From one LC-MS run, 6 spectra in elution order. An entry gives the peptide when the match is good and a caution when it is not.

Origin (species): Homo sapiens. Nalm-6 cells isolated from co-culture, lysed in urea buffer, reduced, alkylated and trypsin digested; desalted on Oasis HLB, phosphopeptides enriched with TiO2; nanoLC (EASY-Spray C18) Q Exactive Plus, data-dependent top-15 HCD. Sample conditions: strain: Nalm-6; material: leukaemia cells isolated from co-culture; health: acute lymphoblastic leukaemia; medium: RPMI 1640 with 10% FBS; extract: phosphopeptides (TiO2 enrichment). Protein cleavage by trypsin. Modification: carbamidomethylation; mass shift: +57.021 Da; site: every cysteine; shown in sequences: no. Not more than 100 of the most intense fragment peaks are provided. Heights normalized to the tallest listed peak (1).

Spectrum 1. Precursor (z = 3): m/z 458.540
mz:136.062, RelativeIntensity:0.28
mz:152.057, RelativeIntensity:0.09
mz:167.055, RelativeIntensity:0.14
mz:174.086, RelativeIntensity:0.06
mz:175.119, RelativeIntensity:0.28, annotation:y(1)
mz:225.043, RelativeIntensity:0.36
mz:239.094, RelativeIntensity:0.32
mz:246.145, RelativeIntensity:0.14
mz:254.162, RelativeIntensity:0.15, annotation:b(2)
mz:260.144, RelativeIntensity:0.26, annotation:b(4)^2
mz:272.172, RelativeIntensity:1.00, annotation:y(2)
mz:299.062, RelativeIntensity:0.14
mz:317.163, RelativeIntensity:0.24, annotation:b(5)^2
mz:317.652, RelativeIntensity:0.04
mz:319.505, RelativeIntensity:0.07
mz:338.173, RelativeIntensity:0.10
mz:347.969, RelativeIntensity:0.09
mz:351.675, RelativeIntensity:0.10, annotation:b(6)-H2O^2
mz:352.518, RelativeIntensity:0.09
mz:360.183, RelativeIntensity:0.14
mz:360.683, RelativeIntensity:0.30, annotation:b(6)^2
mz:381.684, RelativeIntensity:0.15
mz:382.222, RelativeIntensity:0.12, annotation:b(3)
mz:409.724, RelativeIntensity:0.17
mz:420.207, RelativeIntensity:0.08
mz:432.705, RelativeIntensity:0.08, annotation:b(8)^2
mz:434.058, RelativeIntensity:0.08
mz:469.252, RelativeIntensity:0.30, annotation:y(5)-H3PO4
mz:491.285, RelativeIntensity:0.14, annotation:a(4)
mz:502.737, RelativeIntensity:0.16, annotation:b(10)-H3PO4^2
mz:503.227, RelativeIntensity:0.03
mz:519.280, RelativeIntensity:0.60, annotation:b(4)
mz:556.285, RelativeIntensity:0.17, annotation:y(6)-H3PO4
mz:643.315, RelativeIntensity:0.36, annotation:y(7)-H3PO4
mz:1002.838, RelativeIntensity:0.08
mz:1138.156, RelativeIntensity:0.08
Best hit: RPQHNSSGAS[Phospho]PR (confidence 99%)
Modified residues: phosphorylation on S10
Share of listed intensity explained: 61%
Bonds covered: 8 of 11

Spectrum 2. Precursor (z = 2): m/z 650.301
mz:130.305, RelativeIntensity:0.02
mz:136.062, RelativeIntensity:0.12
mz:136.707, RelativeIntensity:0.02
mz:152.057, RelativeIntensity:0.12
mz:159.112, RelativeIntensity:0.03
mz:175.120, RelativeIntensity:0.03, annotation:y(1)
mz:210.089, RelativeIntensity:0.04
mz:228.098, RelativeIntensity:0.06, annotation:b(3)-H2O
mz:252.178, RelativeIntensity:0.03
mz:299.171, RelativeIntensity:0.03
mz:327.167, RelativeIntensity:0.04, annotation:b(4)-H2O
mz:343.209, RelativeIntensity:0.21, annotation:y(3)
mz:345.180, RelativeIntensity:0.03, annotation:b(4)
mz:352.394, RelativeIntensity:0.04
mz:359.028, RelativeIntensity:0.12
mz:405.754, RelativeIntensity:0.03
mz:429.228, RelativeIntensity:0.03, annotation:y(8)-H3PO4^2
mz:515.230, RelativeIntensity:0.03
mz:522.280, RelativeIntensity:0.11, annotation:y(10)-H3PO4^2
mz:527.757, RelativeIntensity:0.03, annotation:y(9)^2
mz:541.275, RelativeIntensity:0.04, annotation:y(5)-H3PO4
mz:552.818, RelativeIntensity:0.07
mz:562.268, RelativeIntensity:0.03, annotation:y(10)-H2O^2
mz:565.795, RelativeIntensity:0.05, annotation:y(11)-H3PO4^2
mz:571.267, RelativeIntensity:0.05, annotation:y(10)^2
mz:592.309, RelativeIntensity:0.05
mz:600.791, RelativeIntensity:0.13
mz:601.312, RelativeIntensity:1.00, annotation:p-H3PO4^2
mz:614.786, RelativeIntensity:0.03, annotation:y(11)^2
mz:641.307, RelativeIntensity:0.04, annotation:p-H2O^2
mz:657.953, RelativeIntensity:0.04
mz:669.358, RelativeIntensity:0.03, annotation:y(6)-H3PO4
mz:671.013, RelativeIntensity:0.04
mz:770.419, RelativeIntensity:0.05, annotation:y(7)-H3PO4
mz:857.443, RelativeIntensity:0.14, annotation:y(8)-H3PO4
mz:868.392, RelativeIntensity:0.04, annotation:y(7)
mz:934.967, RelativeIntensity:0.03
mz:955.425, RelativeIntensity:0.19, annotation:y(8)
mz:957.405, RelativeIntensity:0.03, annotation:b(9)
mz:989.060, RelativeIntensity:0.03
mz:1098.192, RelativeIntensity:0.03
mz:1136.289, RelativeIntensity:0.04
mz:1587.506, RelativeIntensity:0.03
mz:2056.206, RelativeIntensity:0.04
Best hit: ASSVSTKES[Phospho]PAR (confidence 95%)
Modified residues: phosphorylation on S9
Share of listed intensity explained: 66%
Bonds covered: 7 of 11

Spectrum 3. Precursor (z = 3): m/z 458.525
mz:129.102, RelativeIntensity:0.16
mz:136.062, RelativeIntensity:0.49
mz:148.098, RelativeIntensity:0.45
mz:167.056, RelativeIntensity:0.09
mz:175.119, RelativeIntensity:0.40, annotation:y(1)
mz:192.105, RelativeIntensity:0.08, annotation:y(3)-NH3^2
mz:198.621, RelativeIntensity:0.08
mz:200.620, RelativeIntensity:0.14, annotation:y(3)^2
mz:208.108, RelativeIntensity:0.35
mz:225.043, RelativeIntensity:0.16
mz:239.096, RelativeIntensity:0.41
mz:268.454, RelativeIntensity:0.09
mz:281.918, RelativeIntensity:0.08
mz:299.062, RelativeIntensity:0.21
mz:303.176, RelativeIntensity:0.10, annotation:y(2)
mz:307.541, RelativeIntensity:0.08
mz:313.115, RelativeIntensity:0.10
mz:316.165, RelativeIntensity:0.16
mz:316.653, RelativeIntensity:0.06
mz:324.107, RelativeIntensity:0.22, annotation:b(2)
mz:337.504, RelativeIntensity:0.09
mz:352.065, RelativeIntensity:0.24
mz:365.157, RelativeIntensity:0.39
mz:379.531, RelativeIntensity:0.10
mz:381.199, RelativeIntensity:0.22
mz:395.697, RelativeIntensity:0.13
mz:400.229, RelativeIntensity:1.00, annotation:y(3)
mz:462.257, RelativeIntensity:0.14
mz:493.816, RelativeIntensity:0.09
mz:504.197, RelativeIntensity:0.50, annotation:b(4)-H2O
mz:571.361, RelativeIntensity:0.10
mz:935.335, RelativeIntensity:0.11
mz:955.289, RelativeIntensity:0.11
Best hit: RS[Phospho]PTSS[Phospho]PTPQR (confidence 40%); alternatively RS[Phospho]PTSSPT[Phospho]PQR (confidence 20%); alternatively RS[Phospho]PTS[Phospho]SPTPQR (confidence 10%); alternatively RS[Phospho]PT[Phospho]SSPTPQR (confidence 10%)
Positional isomers that this scan does not fully resolve.

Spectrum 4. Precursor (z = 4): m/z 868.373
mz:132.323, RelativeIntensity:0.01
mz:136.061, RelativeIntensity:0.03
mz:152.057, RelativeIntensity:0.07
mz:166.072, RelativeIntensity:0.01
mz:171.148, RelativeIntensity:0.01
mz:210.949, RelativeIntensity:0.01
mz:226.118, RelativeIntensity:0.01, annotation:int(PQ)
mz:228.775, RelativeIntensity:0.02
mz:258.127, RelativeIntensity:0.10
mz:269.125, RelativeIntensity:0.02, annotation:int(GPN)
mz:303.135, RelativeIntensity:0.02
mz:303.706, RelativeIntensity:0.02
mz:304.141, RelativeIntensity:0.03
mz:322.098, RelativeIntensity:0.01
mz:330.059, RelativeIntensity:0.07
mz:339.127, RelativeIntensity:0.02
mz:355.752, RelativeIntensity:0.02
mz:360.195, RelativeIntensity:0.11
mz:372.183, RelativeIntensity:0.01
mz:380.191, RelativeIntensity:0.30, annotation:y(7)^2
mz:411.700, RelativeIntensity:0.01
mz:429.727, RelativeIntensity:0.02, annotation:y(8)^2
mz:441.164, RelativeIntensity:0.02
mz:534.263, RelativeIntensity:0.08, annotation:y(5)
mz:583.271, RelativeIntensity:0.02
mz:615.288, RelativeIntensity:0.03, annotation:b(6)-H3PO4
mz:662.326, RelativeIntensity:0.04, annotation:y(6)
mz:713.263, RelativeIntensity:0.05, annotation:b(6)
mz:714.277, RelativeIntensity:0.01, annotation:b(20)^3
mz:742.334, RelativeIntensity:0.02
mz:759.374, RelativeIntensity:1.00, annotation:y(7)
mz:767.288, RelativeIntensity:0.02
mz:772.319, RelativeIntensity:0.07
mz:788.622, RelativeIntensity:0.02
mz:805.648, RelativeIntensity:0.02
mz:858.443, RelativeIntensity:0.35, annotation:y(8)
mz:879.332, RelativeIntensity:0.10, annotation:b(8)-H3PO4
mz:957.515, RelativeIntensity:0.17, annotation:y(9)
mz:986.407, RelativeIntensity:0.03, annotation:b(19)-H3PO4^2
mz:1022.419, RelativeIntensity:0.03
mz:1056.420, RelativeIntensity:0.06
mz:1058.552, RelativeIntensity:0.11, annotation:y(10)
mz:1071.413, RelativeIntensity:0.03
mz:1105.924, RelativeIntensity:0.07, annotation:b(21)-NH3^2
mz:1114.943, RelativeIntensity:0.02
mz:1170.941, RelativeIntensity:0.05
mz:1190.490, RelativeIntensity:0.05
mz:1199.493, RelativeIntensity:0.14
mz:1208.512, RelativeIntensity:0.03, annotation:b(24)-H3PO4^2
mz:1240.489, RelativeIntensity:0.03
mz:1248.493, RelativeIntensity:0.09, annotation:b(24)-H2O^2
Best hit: SSSQRS[Phospho]PS[Phospho]PGPNHTSNSSNASNATVVPQNSSAR (confidence 25%); alternatively S[Phospho]SSQRSPS[Phospho]PGPNHTSNSSNASNATVVPQNSSAR (confidence 15%); alternatively SS[Phospho]SQRSPS[Phospho]PGPNHTSNSSNASNATVVPQNSSAR (confidence 10%); alternatively SSS[Phospho]QRSPS[Phospho]PGPNHTSNSSNASNATVVPQNSSAR (confidence 10%)
Positional isomers that this scan does not fully resolve.

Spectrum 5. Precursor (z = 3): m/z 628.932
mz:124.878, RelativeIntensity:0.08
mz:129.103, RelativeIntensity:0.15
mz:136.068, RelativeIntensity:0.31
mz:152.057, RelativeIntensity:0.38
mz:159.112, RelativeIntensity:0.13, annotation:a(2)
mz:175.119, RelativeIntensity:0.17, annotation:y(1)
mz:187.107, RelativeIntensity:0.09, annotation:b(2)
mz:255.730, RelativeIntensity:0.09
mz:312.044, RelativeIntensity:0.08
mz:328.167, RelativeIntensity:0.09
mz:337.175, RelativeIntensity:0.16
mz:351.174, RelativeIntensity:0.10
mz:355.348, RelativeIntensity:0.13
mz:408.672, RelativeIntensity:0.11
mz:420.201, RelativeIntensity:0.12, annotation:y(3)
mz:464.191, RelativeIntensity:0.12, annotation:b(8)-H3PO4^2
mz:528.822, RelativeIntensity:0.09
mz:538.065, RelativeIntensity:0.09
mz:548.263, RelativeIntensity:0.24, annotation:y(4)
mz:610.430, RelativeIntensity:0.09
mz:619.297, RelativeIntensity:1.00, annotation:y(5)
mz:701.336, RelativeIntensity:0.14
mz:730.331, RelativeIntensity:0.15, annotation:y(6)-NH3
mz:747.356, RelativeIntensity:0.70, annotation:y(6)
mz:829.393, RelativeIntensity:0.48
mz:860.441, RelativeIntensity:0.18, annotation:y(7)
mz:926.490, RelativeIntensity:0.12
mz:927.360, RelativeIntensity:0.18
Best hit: SVS[Phospho]RGS[Phospho]YQLQAQMNR (confidence 45%); alternatively SVS[Phospho]RGSY[Phospho]QLQAQMNR (confidence 20%); alternatively SVSRGS[Phospho]Y[Phospho]QLQAQMNR (confidence 20%); alternatively S[Phospho]VSRGS[Phospho]YQLQAQMNR (confidence 5%)
Positional isomers that this scan does not fully resolve.

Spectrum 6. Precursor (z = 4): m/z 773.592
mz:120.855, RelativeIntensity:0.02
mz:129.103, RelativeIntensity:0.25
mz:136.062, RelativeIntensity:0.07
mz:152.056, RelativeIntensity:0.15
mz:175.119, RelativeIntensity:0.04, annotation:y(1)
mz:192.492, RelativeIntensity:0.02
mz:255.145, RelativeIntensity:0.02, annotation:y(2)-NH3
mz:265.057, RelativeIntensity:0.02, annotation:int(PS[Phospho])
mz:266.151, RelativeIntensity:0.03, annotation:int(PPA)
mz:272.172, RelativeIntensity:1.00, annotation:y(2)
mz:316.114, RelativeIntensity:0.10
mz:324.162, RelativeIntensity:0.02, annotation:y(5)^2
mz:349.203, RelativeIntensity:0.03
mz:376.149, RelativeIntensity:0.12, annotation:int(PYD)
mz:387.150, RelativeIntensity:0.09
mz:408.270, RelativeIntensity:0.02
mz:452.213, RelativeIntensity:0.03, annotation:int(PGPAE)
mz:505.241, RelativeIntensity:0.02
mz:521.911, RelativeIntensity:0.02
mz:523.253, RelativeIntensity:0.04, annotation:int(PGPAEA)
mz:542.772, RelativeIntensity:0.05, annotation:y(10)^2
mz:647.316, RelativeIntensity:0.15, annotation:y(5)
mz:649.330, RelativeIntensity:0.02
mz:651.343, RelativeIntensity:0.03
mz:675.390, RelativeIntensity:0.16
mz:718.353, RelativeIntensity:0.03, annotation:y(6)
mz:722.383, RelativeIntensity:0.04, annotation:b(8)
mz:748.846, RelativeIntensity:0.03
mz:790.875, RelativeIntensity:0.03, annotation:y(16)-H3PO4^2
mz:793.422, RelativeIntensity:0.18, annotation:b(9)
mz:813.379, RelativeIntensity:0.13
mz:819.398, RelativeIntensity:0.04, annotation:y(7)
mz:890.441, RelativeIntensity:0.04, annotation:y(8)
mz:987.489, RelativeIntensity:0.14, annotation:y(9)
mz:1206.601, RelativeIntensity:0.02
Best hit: AAKPGPAEAPS[Phospho]PTASPSGDAS[Phospho]PPATAPYDPR (confidence 30%); alternatively AAKPGPAEAPSPTAS[Phospho]PSGDAS[Phospho]PPATAPYDPR (confidence 30%); alternatively AAKPGPAEAPS[Phospho]PTAS[Phospho]PSGDASPPATAPYDPR (confidence 10%); alternatively AAKPGPAEAPS[Phospho]PTASPS[Phospho]GDASPPATAPYDPR (confidence 5%)
Positional isomers that this scan does not fully resolve.